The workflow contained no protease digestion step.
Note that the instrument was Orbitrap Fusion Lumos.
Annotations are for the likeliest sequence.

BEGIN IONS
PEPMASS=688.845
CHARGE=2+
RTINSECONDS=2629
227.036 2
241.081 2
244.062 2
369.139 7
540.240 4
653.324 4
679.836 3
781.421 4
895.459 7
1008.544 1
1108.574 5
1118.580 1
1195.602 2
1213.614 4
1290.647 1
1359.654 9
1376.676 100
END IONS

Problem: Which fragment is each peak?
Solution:
y4 540.24
y5 +I 653.32
y6 +K 781.42
y7 +N 895.46
y8 +L 1008.54
b2 +[Gln->pyro-Glu]-QE 241.08
b3 +Q 369.14
b9 1108.57
b10 +S 1195.60
prec-H2O(2+) 679.84
prec 1376.68

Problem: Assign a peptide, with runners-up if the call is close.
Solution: [Gln->pyro-Glu]-QEQLNKIRDSY
Est. probability: 99%

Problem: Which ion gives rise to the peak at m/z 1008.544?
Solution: The ion observed at m/z 1008.544 is y8. It represents the last 8 residues (LNKIRDSY), charge 1+.

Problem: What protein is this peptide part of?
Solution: Hyaluronan mediated motility receptor (HMMR, O75330), residues 615 to 625.

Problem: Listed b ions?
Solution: b2, b3, b9 and b10.

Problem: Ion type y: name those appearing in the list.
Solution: y4, y5, y6, y7 and y8.